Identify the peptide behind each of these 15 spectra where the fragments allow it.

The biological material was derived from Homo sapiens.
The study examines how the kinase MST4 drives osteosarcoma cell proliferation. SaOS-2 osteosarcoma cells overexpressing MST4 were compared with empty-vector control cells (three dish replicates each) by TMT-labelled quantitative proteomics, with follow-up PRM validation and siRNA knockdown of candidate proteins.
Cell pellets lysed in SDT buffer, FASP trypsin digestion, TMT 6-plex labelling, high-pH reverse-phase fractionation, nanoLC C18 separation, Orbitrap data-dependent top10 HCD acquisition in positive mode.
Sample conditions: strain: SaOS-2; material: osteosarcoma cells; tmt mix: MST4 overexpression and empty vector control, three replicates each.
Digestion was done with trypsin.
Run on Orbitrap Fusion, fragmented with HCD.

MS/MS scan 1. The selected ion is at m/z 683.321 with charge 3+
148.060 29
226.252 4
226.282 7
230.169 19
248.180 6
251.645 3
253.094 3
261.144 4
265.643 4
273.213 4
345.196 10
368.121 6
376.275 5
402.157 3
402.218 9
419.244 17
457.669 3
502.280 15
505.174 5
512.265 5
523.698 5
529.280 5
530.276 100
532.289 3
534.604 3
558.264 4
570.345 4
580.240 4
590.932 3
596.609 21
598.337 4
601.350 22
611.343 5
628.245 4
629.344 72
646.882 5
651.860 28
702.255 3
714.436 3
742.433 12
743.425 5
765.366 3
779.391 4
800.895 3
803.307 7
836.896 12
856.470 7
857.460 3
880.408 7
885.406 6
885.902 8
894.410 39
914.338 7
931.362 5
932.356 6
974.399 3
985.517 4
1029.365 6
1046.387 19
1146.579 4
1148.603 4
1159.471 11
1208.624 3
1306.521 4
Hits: {"[+229.1629]-DGQVINET[-18.0106]SQHHDDLE": "45%", "[+229.1629]-DGQVINETS[-18.0106]QHHDDLE": "35%", "something else": "20%"}
The site of the modification is ambiguous.
Species: Homo sapiens
Peak assignments, assuming the first: {"148.060": "y1", "230.169": "tag ion", "253.094": "HD internal", "261.144": "y2", "345.196": "b1", "368.121": "HDD internal", "402.218": "b2", "502.280": "a3", "505.174": "HHDD internal", "512.265": "b3-H2O", "530.276": "b3", "601.350": "a4", "629.344": "b4", "714.436": "a5", "742.433": "b5", "836.896": "b13(2+)", "856.470": "b6", "885.406": "b14-H2O(2+)", "885.902": "b14-NH3(2+)", "894.410": "b14(2+)", "985.517": "b7", "1306.521": "y11"}

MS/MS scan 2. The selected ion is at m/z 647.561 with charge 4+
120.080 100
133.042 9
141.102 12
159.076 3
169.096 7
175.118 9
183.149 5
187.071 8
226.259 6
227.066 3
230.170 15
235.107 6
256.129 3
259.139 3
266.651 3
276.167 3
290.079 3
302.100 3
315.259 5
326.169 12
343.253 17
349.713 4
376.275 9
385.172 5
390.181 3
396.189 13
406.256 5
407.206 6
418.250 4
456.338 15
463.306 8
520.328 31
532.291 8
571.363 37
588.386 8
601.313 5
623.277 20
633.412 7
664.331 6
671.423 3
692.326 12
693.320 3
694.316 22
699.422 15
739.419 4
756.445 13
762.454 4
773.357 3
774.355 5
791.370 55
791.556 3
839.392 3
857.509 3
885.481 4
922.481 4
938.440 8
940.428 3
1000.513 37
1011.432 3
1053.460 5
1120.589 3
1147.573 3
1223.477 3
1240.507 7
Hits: {"[+229.1629]-STNC[+57.0215]FGDNDPIDVC[+57.0215]EIGSK[+229.1629] with an M+1 precursor": "99%"}
Formula: C102[13C]8H174N26[15N]2O39S2
Cleavages seen: 12 of 18
Species: Homo sapiens
Peak assignments: {"120.080": "Imm-F", "133.042": "Imm-C(cam)", "230.170": "tag ion", "326.169": "DPI internal", "376.275": "y1", "418.250": "b2", "463.306": "y2", "520.328": "y3", "532.291": "b3", "633.412": "y4", "664.331": "a4", "692.326": "b4", "762.454": "y5", "839.392": "b5", "922.481": "y6", "1011.432": "b7", "1223.477": "b9-NH3", "1240.507": "b9"}

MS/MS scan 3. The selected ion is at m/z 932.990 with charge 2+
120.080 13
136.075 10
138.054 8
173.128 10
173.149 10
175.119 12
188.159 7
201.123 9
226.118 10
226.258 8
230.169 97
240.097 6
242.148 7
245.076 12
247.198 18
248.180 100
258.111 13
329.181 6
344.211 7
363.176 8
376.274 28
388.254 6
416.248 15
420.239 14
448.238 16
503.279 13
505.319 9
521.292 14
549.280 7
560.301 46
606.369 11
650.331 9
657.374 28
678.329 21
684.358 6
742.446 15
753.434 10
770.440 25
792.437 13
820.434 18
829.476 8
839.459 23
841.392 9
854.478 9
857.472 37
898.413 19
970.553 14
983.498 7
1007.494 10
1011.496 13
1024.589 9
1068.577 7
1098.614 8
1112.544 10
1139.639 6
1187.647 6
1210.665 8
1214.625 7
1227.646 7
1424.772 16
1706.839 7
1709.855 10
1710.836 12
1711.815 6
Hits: {"[+229.1629]-W[+31.9898]TEYGLTFTEK[+229.1629]": "90%"}
Formula: C81[13C]8H131N15[15N]2O26
Cleavages seen: 10 of 10
Species: Homo sapiens
Peak assignments: {"120.080": "Imm-F", "136.075": "Imm-Y", "230.169": "tag ion", "376.274": "y1", "420.239": "a1", "448.238": "b1", "505.319": "y2", "521.292": "a2", "549.280": "b2", "606.369": "y3", "650.331": "a3", "678.329": "b3", "753.434": "y4", "841.392": "b4", "854.478": "y5", "898.413": "b5", "983.498": "a6", "1011.496": "b6", "1024.589": "y7", "1112.544": "b7", "1187.647": "y8"}

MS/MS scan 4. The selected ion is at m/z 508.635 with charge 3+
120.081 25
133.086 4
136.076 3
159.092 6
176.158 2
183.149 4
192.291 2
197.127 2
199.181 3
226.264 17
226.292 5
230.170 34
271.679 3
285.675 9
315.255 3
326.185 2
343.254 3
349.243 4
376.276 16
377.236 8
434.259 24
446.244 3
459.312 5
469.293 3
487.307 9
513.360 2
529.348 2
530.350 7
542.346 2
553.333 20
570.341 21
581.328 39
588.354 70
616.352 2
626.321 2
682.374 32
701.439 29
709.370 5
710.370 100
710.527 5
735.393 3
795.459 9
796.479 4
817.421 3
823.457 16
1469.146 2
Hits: {"[+229.1629]-FGFEIIET[-18.0106]K[+229.1629]": "85%", "something else": "15%"}
Formula: C68[13C]8H116N12[15N]2O18
Cleavages seen: 8 of 8
Species: Homo sapiens
Peak assignments: {"120.081": "Imm-F", "230.170": "tag ion", "285.675": "y3-H2O(2+)", "349.243": "a1", "376.276": "y1", "377.236": "b1", "434.259": "b2", "459.312": "y2", "553.333": "a3", "570.341": "y3-H2O", "581.328": "b3", "588.354": "y3", "682.374": "a4", "701.439": "y4", "710.370": "b4", "795.459": "a5", "823.457": "b5"}

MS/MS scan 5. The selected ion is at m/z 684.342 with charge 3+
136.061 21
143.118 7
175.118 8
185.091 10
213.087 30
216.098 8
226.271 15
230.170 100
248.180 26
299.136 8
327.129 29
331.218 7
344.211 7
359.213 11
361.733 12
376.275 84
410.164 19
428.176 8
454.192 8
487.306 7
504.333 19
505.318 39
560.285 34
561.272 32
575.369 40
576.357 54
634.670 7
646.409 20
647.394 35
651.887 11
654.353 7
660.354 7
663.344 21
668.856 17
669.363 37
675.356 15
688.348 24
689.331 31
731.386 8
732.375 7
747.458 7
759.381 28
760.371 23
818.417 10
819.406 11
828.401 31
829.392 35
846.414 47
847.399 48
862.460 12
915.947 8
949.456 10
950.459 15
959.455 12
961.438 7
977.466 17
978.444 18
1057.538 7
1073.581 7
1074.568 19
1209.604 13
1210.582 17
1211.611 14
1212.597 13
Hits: {"[+229.1629]-NTDQASMPDN[+0.9840]TAAQK[+229.1629]": "95%"}
Formula: C78[13C]8H141N21[15N]2O32S
Cleavages seen: 11 of 14
Peak assignments: {"230.170": "tag ion", "344.211": "b1", "376.275": "y1", "487.306": "y2-NH3", "504.333": "y2", "560.285": "b3", "575.369": "y3", "646.409": "y4", "660.354": "a4", "688.348": "b4", "731.386": "a5", "747.458": "y5", "759.381": "b5", "818.417": "a6", "828.401": "b6-H2O", "829.392": "b6-NH3", "846.414": "b6", "949.456": "a7", "959.455": "b7-H2O", "977.466": "b7", "1057.538": "y8-NH3", "1074.568": "y8"}

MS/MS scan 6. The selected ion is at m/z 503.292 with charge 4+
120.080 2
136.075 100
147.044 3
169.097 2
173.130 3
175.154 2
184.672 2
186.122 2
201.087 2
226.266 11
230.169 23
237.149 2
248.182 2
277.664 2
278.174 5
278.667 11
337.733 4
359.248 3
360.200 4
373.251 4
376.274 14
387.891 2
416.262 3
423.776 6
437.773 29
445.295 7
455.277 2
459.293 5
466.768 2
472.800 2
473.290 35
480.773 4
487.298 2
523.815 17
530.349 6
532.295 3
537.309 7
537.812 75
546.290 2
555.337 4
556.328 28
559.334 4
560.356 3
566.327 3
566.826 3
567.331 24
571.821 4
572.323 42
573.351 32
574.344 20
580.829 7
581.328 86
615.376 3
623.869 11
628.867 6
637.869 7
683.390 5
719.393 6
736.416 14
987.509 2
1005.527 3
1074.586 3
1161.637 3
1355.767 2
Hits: {"[+229.1629]-SK[+229.1629]AEAESLYQS[-18.0106]K[+229.1629]": "90%"}
Formula: C81[13C]12H151N18[15N]3O27
Cleavages seen: 10 of 11
Species: Homo sapiens
Peak assignments: {"136.075": "Imm-Y", "201.087": "AE internal", "230.169": "tag ion", "278.174": "y3-H2O(2+)", "278.667": "y3-NH3(2+)", "337.733": "b2(2+)", "359.248": "y1-NH3", "360.200": "y4-NH3(2+)", "373.251": "b3(2+)", "376.274": "y1", "437.773": "b4(2+)", "445.295": "y2", "473.290": "b5(2+)", "537.812": "b6(2+)", "556.328": "y3-NH3", "572.323": "b7-H2O(2+)", "573.351": "y3", "581.328": "b7(2+)", "628.867": "b8-H2O(2+)", "637.869": "b8(2+)", "736.416": "y4", "1161.637": "b7"}

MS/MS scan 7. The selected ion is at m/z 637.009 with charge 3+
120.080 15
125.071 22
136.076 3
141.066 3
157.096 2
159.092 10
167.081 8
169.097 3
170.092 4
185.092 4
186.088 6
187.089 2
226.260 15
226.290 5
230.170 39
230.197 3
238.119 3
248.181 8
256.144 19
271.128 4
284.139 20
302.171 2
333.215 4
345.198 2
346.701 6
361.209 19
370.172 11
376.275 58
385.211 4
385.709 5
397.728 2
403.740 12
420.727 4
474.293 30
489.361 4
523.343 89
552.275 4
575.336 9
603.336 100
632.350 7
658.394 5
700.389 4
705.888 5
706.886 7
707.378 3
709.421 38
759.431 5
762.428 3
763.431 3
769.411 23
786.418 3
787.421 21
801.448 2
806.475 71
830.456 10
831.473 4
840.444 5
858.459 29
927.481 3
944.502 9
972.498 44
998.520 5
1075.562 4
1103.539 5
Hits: {"[+229.1629]-MLEPSANMPWFK[+229.1629]": "99%"}
Formula: C83[13C]8H139N17[15N]2O21S2
Cleavages seen: 11 of 11
Specificity: one end was not made by the enzyme
Peak assignments: {"120.080": "Imm-F", "157.096": "PS-CO internal", "159.092": "Imm-W", "167.081": "PS-H2O internal", "185.092": "PS internal", "186.088": "AN internal", "230.170": "tag ion", "256.144": "PW-CO internal", "284.139": "PW internal", "333.215": "a1", "346.701": "y3-NH3(2+)", "361.209": "b1", "370.172": "PSAN internal", "376.275": "y1", "403.740": "y4(2+)", "474.293": "b2", "523.343": "y2", "575.336": "a3", "603.336": "b3", "700.389": "b4", "709.421": "y3", "769.411": "b5-H2O", "787.421": "b5", "806.475": "y4", "830.456": "a6", "840.444": "b6-H2O", "858.459": "b6", "944.502": "a7", "972.498": "b7", "1103.539": "b8"}

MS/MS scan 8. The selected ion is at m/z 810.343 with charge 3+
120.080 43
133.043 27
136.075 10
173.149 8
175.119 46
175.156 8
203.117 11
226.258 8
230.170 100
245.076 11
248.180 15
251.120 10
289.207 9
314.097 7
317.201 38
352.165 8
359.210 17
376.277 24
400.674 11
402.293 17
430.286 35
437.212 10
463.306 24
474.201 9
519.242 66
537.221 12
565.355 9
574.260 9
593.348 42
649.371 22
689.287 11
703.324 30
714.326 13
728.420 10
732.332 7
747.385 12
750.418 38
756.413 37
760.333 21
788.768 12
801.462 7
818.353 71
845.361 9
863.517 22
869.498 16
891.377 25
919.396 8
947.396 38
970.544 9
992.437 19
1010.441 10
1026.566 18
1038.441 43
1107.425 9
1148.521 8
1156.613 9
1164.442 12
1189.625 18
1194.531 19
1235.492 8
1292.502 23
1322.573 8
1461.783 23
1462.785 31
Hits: {"[+229.1629]-EC[+57.0215]PSDEC[+57.0215]GAGVFMAS[+27.9949]HFDR": "90%"}
Formula: C98[13C]4H150N27[15N]O35S3
Cleavages seen: 15 of 18
Species: Homo sapiens
Peak assignments: {"120.080": "Imm-F", "133.043": "Imm-C(cam)", "175.119": "y1", "230.170": "tag ion", "359.210": "b1", "437.212": "y3", "519.242": "b2", "689.287": "y5", "703.324": "b4", "760.333": "y6", "818.353": "b5", "891.377": "y7", "919.396": "a6", "947.396": "b6", "1038.441": "y8", "1107.425": "b7", "1164.442": "b8", "1194.531": "y10", "1235.492": "b9", "1292.502": "b10", "1322.573": "y12"}

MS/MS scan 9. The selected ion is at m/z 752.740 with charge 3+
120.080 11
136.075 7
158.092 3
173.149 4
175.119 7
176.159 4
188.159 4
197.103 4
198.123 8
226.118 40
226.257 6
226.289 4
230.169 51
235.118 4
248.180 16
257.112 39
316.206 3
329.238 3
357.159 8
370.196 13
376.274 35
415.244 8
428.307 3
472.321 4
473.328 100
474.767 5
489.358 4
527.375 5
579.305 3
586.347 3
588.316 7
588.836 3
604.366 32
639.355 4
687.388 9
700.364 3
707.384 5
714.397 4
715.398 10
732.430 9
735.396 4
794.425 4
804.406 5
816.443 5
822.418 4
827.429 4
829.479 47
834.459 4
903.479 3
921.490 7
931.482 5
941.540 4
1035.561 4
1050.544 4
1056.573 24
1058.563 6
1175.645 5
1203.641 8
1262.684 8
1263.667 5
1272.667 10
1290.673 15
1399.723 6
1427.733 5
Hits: {"[+229.1629]-GVIVDK[+100.0160]DFSHPQMPK[+229.1629]": "85%", "something else": "15%"}
Formula: C96[13C]8H164N22[15N]2O29S
Cleavages seen: 9 of 14
Species: Homo sapiens
Peak assignments: {"120.080": "Imm-F", "198.123": "PQ-CO internal", "226.118": "PQ internal", "230.169": "tag ion", "235.118": "HP internal", "357.159": "PQM internal", "376.274": "y1", "415.244": "y5(2+)", "473.328": "y2", "604.366": "y3", "715.398": "y4-NH3", "732.430": "y4", "829.479": "y5", "941.540": "b6", "1035.561": "y7-H2O", "1056.573": "b7", "1175.645": "a8", "1203.641": "b8", "1262.684": "a9", "1272.667": "b9-H2O", "1290.673": "b9", "1427.733": "b10"}

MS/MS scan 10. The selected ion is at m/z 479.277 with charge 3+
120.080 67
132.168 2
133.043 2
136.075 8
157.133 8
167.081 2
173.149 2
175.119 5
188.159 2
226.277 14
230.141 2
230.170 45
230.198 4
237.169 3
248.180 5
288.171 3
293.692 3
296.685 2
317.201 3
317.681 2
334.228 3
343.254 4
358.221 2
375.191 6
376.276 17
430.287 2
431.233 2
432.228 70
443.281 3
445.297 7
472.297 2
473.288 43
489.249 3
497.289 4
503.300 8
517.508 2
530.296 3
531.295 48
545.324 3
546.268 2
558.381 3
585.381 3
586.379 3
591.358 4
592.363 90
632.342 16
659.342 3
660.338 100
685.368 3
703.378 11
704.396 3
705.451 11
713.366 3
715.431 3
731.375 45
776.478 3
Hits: {"[+229.1629]-SDVEAIFS[-18.0106]K[+229.1629]": "90%"}
Formula: C60[13C]8H108N12[15N]2O19
Cleavages seen: 8 of 8
Peak assignments: {"120.080": "Imm-F", "230.170": "tag ion", "288.171": "y3-NH3(2+)", "296.685": "y3(2+)", "317.201": "b1", "376.276": "y1", "432.228": "b2", "445.297": "y2", "503.300": "a3", "531.295": "b3", "592.363": "y3", "632.342": "a4", "660.338": "b4", "703.378": "a5", "705.451": "y4", "713.366": "b5-H2O", "731.375": "b5", "776.478": "y5"}

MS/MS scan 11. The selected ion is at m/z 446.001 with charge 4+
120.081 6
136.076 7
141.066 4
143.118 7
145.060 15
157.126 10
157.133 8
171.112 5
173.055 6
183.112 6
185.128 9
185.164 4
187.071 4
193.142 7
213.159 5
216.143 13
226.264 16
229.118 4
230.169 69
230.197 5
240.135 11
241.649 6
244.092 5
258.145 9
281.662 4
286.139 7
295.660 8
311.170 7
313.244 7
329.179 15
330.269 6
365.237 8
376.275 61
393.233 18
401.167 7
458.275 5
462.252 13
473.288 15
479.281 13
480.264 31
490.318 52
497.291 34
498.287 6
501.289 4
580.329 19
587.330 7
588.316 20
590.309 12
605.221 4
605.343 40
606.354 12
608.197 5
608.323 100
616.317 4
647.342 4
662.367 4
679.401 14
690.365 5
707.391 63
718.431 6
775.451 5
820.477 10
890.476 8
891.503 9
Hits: {"[+229.1629]-YSQVLAN[+0.9840]GLDNK[+229.1629]": "90%"}
Formula: C73[13C]8H131N17[15N]2O25
Cleavages seen: 11 of 11
Species: Homo sapiens
Peak assignments: {"136.076": "Imm-Y", "143.118": "GL-CO internal", "145.060": "N[+0.9840]G-CO internal", "157.133": "LA-CO internal", "171.112": "GL internal", "173.055": "N[+0.9840]G internal", "185.128": "LA internal", "185.164": "VL-CO internal", "187.071": "AN[+0.9840] internal", "213.159": "VL internal", "229.118": "LD internal", "230.169": "tag ion", "244.092": "AN[+0.9840]G internal", "286.139": "N[+0.9840]GL internal", "365.237": "a1", "376.275": "y1", "393.233": "b1", "401.167": "N[+0.9840]GLD internal", "462.252": "b2-H2O", "473.288": "y2-NH3", "480.264": "b2", "490.318": "y2", "580.329": "a3", "587.330": "y9(2+)", "588.316": "y3-NH3", "590.309": "b3-H2O", "605.343": "y3", "608.323": "b3", "679.401": "a4", "690.365": "b4-NH3", "707.391": "b4", "718.431": "y4", "775.451": "y5", "820.477": "b5", "890.476": "y6", "891.503": "b6"}

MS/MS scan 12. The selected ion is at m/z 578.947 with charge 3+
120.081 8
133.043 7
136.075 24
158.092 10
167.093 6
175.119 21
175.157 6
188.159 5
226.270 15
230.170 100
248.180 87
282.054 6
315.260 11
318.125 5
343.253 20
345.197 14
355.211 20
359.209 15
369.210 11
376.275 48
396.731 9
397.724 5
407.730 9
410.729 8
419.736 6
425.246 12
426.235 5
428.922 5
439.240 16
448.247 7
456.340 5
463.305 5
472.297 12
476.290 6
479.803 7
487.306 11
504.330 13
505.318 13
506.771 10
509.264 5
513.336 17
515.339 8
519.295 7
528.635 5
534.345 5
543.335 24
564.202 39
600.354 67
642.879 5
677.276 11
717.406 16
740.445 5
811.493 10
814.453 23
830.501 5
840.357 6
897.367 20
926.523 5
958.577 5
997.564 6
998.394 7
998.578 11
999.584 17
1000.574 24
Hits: {"[+229.1629]-ELAGHTGYLS[-18.0106]C[+57.0215]C[+57.0215]R": "90%"}
Formula: C70[13C]4H116N21[15N]O22S2
Cleavages seen: 10 of 12
Species: Homo sapiens
Peak assignments: {"133.043": "Imm-C(cam)", "136.075": "Imm-Y", "158.092": "y1-NH3", "175.119": "y1", "230.170": "tag ion", "318.125": "y2-NH3", "359.209": "b1", "369.210": "b5(2+)", "410.729": "b6-H2O(2+)", "419.736": "b6(2+)", "439.240": "b7-H2O(2+)", "448.247": "b7(2+)", "472.297": "b2", "515.339": "a3", "543.335": "b3", "564.202": "y4", "600.354": "b4", "677.276": "y5", "840.357": "y6", "897.367": "y7"}

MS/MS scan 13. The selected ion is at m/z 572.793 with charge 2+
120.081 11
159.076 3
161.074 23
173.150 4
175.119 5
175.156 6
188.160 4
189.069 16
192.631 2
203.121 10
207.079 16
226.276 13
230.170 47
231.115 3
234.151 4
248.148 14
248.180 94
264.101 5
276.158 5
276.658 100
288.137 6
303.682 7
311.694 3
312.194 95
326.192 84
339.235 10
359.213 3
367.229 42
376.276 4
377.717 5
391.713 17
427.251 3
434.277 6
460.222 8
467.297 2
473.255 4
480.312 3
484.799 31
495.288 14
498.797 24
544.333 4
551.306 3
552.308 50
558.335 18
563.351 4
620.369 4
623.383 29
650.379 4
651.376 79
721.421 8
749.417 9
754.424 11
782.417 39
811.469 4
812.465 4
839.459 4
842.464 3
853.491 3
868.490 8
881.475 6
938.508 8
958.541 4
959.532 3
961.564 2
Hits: {"[+229.1629]-HQGVMVGMG": "99%"}
Formula: C45[13C]4H82N13[15N]O13S2
Cleavages seen: 7 of 8
Specificity: one end was not made by the enzyme
Peak assignments: {"189.069": "y2-H2O", "207.079": "y2", "230.170": "tag ion", "264.101": "y3", "288.137": "GVM internal", "326.192": "b4(2+)", "339.235": "a1", "367.229": "b1", "391.713": "b5(2+)", "467.297": "a2", "495.288": "b2", "552.308": "b3", "623.383": "a4", "651.376": "b4", "754.424": "a5", "782.417": "b5", "938.508": "b7"}

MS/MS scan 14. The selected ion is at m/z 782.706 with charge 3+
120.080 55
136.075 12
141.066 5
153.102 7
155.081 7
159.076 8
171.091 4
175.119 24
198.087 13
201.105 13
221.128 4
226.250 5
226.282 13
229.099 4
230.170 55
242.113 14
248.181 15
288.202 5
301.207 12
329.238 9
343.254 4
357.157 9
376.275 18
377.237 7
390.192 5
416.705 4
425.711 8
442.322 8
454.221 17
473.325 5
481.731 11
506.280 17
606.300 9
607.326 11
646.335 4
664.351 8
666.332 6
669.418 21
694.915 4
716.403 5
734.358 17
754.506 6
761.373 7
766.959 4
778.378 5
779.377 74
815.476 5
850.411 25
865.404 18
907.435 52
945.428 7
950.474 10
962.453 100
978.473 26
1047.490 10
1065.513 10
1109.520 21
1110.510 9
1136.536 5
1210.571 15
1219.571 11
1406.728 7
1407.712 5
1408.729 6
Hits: {"[+229.1629]-FETGDAGASATFPMQC[+57.0215]SALR": "99%"}
Formula: C97[13C]4H157N26[15N]O33S2
Cleavages seen: 17 of 19
Specificity: one end was not made by the enzyme
Peak assignments: {"120.080": "Imm-F", "141.066": "TG-H2O internal", "159.076": "TG internal", "175.119": "y1", "201.105": "PM-CO internal", "229.099": "PM internal", "230.170": "tag ion", "288.202": "y2", "357.157": "PMQ internal", "377.237": "b1", "481.731": "y8(2+)", "506.280": "b2", "606.300": "y5", "607.326": "b3", "646.335": "b4-H2O", "664.351": "b4", "734.358": "y6", "761.373": "b5-H2O", "779.377": "b5", "850.411": "b6", "865.404": "y7", "907.435": "b7", "945.428": "y8-NH3", "950.474": "a8", "962.453": "y8", "978.473": "b8", "1047.490": "b9-H2O", "1065.513": "b9", "1109.520": "y9", "1136.536": "b10", "1210.571": "y10", "1219.571": "b11-H2O"}

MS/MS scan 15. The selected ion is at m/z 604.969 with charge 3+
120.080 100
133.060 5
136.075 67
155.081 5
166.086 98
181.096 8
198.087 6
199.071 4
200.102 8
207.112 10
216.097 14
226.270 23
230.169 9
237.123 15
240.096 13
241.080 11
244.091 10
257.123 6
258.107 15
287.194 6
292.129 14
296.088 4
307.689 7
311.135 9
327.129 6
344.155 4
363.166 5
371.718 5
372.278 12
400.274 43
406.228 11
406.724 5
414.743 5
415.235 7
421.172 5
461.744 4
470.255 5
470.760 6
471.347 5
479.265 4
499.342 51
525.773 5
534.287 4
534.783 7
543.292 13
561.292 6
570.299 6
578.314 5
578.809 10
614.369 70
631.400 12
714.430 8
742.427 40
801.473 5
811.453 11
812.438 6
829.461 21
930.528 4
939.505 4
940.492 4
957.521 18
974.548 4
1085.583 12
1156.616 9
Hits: {"[+229.1629]-GIVDQSQQAYQEAF": "99%"}
Formula: C77[13C]4H122N19[15N]O27
Cleavages seen: 11 of 13
Species: Homo sapiens
Specificity: one end was not made by the enzyme
Peak assignments: {"120.080": "Imm-F", "136.075": "Imm-Y", "166.086": "y1", "198.087": "QS-H2O internal", "200.102": "QA internal", "216.097": "QS internal", "230.169": "tag ion", "237.123": "y2", "240.096": "QE-H2O internal", "244.091": "DQ internal", "257.123": "QQ internal", "258.107": "QE internal", "287.194": "b1", "292.129": "YQ internal", "344.155": "QSQ internal", "363.166": "QAY internal", "372.278": "a2", "400.274": "b2", "421.172": "YQE internal", "471.347": "a3", "499.342": "b3", "614.369": "b4", "714.430": "a5", "742.427": "b5", "811.453": "b6-H2O", "812.438": "b6-NH3", "829.461": "b6", "939.505": "b7-H2O", "940.492": "b7-NH3", "957.521": "b7", "1085.583": "b8", "1156.616": "b9"}